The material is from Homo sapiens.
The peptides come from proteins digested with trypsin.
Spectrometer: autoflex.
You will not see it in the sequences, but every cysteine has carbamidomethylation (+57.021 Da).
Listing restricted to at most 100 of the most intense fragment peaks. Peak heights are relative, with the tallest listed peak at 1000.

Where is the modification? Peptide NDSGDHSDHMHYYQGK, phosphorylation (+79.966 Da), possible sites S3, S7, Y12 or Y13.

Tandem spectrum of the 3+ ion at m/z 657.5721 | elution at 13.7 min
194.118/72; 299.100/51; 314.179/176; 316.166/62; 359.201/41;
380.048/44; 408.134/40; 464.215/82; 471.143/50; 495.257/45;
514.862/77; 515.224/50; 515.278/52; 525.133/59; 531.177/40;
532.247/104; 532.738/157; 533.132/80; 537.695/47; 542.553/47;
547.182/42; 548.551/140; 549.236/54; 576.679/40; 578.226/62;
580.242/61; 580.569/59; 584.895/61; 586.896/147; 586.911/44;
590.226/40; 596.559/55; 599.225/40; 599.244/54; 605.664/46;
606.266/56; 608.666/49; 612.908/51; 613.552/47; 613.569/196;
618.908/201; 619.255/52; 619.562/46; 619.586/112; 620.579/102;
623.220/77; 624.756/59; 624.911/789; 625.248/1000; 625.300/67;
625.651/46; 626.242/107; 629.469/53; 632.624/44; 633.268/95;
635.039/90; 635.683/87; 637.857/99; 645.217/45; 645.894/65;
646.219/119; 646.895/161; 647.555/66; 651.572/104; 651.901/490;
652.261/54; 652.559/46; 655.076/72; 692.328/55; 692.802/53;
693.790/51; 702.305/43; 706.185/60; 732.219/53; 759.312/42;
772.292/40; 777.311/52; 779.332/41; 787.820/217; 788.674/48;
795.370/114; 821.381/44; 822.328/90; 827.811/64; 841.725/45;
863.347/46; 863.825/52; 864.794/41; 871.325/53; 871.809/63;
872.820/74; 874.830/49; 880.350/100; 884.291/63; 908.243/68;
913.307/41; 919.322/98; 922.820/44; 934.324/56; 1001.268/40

Supporting ion data: y10(2+) at 633.268, b6 at 706.185 and y13(2+) at 787.820. Fit: S3, not S7. The modification must be on S3, not on Y12, to fit y8(2+) at 532.247, y13(2+) at 787.820 and y6 at 795.370. Placement on S3 fits y8(2+) at 532.247, y13(2+) at 787.820 and y6 at 795.370; placement on Y13 does not. site: S3 | peptide: NDS[+79.9663]GDHSDHMHYYQGK.

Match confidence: 98%
Interpreted peaks: b3-H3PO4 = 299.100 | b3-NH3 = 380.048 | b5-H3PO4 = 471.143 | y4 = 495.257 | y8(2+) = 532.247 | y15(3+) = 619.562 | y10-NH3(2+) = 624.756 | prec-H3PO4(3+) = 624.911 | prec-H3PO4(3+) iso1 = 625.248 | y10(2+) = 633.268 | prec-H2O(3+) = 651.572 | prec-NH3(3+) = 651.901 | y11-H2O(2+) = 692.802 | b6 = 706.185 | y12(2+) = 759.312 | y13(2+) = 787.820 | y6 = 795.370 | y14-H3PO4(2+) = 822.328 | b15-H3PO4(2+) = 863.825 | y14(2+) = 871.325 | b14(2+) = 884.291 | b8 = 908.243